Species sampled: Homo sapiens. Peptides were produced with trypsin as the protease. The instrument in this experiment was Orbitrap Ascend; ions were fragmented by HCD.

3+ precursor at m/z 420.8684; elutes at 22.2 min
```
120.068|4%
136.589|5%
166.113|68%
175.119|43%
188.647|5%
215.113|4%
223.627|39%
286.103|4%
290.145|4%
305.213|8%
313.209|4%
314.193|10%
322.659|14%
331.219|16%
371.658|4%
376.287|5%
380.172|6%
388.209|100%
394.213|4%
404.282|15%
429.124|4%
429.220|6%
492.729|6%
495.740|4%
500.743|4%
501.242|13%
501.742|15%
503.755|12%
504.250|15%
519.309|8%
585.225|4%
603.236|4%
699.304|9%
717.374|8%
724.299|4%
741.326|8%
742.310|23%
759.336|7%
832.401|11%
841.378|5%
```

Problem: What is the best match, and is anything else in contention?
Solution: [TMTpro]-VDS[Phospho]EDRR (0.99)

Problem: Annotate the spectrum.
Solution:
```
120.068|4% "?"
136.589|5% "?"
166.113|68% "y2²⁺"
175.119|43% "y1"
188.647|5% "?"
215.113|4% "y3-NH3²⁺"
223.627|39% "y3²⁺"
286.103|4% "?"
290.145|4% "?"
305.213|8% "tag ion"
313.209|4% "y2-H2O"
314.193|10% "y2-NH3"
322.659|14% "y5-H3PO4²⁺"
331.219|16% "y2"
371.658|4% "?"
376.287|5% "a1"
380.172|6% "y6-H3PO4²⁺"
388.209|100% "parent-H3PO4³⁺"
394.213|4% "?"
404.282|15% "b1"
429.124|4% "?"
429.220|6% "y3-NH3"
492.729|6% "?"
495.740|4% "?"
500.743|4% "?"
501.242|13% "?"
501.742|15% "?"
503.755|12% "?"
504.250|15% "?"
519.309|8% "b2"
585.225|4% "?"
603.236|4% "?"
699.304|9% "?"
717.374|8% "b4-H3PO4"
724.299|4% "?"
741.326|8% "?"
742.310|23% "?"
759.336|7% "y6-H3PO4"
832.401|11% "b5-H3PO4"
841.378|5% "?"
```

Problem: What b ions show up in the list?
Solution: b1 and b2.